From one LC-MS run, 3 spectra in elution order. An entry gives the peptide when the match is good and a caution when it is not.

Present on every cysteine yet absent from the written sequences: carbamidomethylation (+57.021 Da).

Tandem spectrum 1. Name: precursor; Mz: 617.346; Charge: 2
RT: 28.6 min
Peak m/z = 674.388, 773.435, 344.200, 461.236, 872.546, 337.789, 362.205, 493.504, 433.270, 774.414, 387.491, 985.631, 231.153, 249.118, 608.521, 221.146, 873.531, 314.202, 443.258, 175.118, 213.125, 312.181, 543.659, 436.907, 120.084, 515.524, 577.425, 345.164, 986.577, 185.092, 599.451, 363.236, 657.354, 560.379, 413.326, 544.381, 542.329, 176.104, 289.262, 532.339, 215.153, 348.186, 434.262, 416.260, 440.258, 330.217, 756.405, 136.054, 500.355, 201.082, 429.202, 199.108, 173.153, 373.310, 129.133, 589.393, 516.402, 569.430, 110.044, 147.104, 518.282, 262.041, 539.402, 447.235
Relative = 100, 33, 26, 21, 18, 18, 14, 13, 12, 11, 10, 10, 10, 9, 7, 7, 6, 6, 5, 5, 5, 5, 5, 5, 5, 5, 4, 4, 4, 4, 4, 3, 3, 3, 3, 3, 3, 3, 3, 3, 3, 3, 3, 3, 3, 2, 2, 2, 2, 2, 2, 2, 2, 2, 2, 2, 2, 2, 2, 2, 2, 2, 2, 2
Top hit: FTLVVPHQHR - 0.90
Formula: C57H88N18O13
Theoretical neutral mass: 1232.6778 Da
Cleavages seen: 3 of 9
Order not shown by the fragments: F1-L3, V4-Q8
Labelled peaks: y1 (175.118); y2 (312.181); b3-H2O (344.200); b3 (362.205); b4-H2O (443.258); b5-H2O (542.329); y6-NH3 (756.405)

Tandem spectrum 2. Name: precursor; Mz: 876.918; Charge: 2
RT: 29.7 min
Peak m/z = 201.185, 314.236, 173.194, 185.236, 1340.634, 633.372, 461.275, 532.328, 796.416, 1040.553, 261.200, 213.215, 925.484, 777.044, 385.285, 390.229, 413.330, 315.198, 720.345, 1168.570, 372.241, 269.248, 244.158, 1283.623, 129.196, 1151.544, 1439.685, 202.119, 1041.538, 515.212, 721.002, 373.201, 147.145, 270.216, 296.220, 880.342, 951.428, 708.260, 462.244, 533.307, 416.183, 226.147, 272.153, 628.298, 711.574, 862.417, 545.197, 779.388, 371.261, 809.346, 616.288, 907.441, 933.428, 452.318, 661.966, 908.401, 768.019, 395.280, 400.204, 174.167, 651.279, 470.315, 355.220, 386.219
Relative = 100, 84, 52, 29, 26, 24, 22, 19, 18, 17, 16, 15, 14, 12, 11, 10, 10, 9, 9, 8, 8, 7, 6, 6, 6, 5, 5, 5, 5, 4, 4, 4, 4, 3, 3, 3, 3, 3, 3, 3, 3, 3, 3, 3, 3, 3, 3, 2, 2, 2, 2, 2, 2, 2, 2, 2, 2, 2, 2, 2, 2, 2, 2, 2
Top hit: TVLVGDQDEYTAAENK - 0.60
Labelled peaks: y6-NH3 (616.288); y8-NH3 (908.401)

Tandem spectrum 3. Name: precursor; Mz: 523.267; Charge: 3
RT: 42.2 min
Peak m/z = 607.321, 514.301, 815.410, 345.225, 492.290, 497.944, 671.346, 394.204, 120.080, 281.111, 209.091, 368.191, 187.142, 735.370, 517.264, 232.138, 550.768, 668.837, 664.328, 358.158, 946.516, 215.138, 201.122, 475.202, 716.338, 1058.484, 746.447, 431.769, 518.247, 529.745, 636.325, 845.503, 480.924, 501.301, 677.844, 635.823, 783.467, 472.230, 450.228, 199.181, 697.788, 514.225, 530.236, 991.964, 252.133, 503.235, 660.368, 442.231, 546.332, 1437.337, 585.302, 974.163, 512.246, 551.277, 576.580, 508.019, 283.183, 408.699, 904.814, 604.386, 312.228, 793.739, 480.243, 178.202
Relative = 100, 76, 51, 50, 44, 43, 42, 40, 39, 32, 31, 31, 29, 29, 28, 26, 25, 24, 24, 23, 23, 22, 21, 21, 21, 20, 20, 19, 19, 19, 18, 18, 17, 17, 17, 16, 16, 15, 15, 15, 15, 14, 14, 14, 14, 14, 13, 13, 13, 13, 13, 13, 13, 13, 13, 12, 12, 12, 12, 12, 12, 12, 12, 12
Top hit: EPAGLHEVQDFLGR - 0.99
Formula: C69H106N20O22
Theoretical neutral mass: 1566.7791 Da
Cleavages seen: 8 of 13
Order not shown by the fragments: E1-P2, G4-L5, H6-V8, G13-R14
Labelled peaks: immonium F (120.080); b2-H2O (209.091); y2 (232.138); y3 (345.225); y6++ (368.191); b5-H2O (450.228); b9-H2O++ (472.230); y4 (492.290); parent-H2O+++ (517.264); b10-H2O++ (529.745); b10-NH3++ (530.236); y9++ (550.768); y5 (607.321); y11++ (635.823); y11++ M+1 (636.325); b12++ (668.837); y12++ (671.346); b7-H2O (716.338); y6 (735.370); b8-H2O (815.410); b10-H2O (1058.484)

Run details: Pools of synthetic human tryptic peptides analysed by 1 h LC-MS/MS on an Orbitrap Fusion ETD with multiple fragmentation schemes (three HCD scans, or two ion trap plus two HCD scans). Recorded for this sample: run type: standard. Fragmentation used: HCD. No biological sample was used; the peptides were synthesised.